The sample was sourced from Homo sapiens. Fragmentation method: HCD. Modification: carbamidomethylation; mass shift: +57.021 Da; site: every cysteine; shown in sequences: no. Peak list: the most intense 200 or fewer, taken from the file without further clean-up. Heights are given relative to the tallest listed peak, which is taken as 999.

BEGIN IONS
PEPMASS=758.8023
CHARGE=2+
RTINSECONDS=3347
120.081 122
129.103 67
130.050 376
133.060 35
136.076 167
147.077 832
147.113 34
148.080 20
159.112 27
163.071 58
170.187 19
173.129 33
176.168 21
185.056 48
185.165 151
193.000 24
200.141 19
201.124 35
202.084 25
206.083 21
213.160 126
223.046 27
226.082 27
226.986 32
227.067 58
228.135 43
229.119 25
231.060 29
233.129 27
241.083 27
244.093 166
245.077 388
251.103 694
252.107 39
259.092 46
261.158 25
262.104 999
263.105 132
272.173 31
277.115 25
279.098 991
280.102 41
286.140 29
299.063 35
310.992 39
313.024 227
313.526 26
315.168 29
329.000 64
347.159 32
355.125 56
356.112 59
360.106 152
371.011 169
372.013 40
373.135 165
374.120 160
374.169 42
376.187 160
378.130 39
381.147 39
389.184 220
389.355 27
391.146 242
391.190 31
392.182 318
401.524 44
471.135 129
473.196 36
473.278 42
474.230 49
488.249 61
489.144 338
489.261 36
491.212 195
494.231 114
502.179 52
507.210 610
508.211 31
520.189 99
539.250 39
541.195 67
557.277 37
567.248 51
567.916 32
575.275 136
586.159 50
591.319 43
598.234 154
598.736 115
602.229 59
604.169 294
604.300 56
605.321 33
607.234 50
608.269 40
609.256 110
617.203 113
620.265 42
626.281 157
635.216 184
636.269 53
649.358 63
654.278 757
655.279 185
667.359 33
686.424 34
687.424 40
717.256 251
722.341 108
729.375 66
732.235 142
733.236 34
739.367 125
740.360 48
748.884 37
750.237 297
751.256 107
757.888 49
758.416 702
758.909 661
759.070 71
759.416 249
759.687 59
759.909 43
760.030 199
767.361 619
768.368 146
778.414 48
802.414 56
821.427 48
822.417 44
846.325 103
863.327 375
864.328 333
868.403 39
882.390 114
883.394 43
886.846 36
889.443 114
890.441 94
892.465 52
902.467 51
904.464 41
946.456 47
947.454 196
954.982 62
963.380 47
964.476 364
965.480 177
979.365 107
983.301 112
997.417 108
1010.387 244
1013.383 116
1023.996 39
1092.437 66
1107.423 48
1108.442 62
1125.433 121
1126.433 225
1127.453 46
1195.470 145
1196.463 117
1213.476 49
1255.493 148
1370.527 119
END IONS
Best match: DYLDFLDDEEDQ
P(correct): 0.99
Modified residues: none
Elemental formula: C65H89N13O29
Calculated mass: 1515.5889 Da
Mass error: +0.7 ppm
Intensity explained: 56%
Backbone bonds with an ion: 10 of 11
Peaks accounted for:
147.077,y1
262.104,y2
391.146,y3
520.189,y4
635.216,y5
750.237,y6
863.327,y7
1010.387,y8
1125.433,y9
279.098,b2
392.182,b3
507.210,b4
654.278,b5
767.361,b6
882.390,b7
997.417,b8
1255.493,b10
1370.527,b11
130.050,y1-NH3
244.093,y2-H2O
245.077,y2-NH3
373.135,y3-H2O
374.120,y3-NH3
502.179,y4-H2O
617.203,y5-H2O
732.235,y6-H2O
374.169,b3-H2O
636.269,b5-H2O
1108.442,b9-H2O
251.103,a2
626.281,a5
739.367,a6
201.124,internal LD-CO
229.119,internal LD
231.060,internal DD
241.083,internal EE-H2O
259.092,internal EE
261.158,internal FL
263.105,internal DF
360.106,internal DDE
376.187,internal LDF
489.144,internal DDEE
491.212,internal DFLD
539.250,internal YLDF
120.081,immonium F
136.076,immonium Y
148.080,y1 M+1
252.107,a2 M+1
280.102,b2 M+1
508.211,b4 M+1
655.279,b5 M+1
733.236,y6-H2O M+1
768.368,b6 M+1
864.328,y7 M+1
883.394,b7 M+1